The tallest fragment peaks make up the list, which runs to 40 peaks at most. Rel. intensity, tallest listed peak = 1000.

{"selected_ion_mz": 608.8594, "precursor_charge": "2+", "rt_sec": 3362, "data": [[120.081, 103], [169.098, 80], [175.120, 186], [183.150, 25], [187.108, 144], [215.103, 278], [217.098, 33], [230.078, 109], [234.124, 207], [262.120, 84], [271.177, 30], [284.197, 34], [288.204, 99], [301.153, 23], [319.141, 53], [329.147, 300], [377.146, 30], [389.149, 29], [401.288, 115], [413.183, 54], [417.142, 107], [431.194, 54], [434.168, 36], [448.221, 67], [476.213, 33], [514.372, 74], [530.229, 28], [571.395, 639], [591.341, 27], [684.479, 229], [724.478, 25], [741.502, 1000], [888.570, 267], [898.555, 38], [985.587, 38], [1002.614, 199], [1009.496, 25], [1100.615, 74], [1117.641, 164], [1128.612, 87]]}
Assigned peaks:
175.12  y1
288.20  y2
401.29  y3
514.37  y4
571.40  y5
684.48  y6
741.50  y7
888.57  y8
1002.61  y9
1117.64  y10
215.10  b2
329.15  b3
476.21  b4
271.18  y2-17
724.48  y7-17
985.59  y9-17
1100.62  y10-17
187.11  a2
301.15  a3
448.22  a4
230.08  int DN
234.12  int NF-28
262.12  int NF
284.20  int LGL
319.14  int NFG
377.15  int DNF
434.17  int DNFG
120.08  imm. F
Assignment: VDNFGLGLLLR [99%]
Modified residues: none; Formula: C56H93N15O15; Matched intensity: 89%; Bonds covered: 10 of 10; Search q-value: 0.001; Species: Homo sapiens; Observed mass: 1215.704 Da; Specificity: one end was not made by the enzyme; Residues the ladder does not order: none

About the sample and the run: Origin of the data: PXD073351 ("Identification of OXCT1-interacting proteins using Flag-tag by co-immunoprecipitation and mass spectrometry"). Organism of origin: Homo sapiens. The study asks how the ketone body enzyme OXCT1, which enters the nucleus after glucose deprivation, acts in liver cancer cells and affects immunotherapy response. Flag-tagged OXCT1 or empty vector was expressed in Huh7 cells with or without glucose deprivation, and interacting proteins were identified by Flag immunoprecipitation and mass spectrometry. Flag immunoprecipitation from Huh7 cells, Flag peptide elution, SDS-PAGE with Coomassie staining, band excision, TCEP reduction, iodoacetamide alkylation, in-gel trypsin digestion; LC-MS/MS on Q Exactive HF-X. Sample conditions: strain: Huh7; material: cells; extract: Flag immunoprecipitate, in-gel trypsin digest. Cleaved with trypsin. Tandem mass spectra were obtained on Q Exactive HF-X by means of HCD fragmentation.